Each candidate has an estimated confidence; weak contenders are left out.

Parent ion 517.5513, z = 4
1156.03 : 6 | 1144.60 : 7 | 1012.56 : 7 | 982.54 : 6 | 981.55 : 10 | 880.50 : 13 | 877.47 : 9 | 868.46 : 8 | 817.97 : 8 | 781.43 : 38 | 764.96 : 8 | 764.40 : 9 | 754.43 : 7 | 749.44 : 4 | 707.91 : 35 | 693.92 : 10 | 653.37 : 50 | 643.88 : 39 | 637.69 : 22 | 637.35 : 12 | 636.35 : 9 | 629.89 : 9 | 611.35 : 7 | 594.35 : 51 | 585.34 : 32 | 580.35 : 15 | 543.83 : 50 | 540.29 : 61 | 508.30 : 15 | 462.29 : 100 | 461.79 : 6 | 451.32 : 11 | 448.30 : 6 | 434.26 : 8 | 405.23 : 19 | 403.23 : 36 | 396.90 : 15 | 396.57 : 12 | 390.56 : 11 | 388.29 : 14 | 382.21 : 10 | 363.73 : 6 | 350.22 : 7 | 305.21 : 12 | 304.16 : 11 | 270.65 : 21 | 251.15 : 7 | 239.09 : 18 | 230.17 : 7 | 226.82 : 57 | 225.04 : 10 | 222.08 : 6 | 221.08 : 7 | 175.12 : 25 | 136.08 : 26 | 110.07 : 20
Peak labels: 175.12 is y1 +R, 304.16 is y2 +E, 403.23 is y3 +V, 540.29 is y4 +H, 270.65 is y4++, 653.37 is y5 +L, 781.43 is y6 +Q, 880.50 is y7 +V, 981.55 is y8 +T, 1144.60 is y9 +Y, 434.26 is b1 +(tmtpro)-E, 462.29 is b3++ +GK(tmtpro), 543.83 is b4++ +Y, 594.35 is b5++ +T, 643.88 is b6++ +V, 707.91 is b7++ +Q, 636.35 is y5-NH3, 764.40 is y6-NH3, 585.34 is b5-H2O++, 251.15 is internal LH, 350.22 is internal LHV, 110.07 is Imm-H, 136.08 is Imm-Y, 305.21 is tag ion
Putative peptide: (tmtpro)-EGK(tmtpro)YTVQLHVER
Certainty: 99%
Modifications: a TMTpro tag on the N-terminus and a TMTpro tag on K3 | Calculated monoisotopic mass: 2066.1770 Da | Precursor error: -0.4 ppm | Intensity explained: 65% | Backbone bonds with an ion: 10 of 11 | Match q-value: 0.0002 | Order not fixed by the main ion series: G2-K3

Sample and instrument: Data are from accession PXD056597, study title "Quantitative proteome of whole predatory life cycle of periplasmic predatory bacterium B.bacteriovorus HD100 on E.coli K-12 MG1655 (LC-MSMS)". The biological material was derived from Bdellovibrio bacteriovorus HD100. Recorded for this sample: strain: HD100 and K-12 MG1655; material: cell pellet; genotype: wild type; medium: Ca/HEPES buffer. Protein cleavage by trypsin. For these measurements the instrument was Orbitrap Fusion Lumos.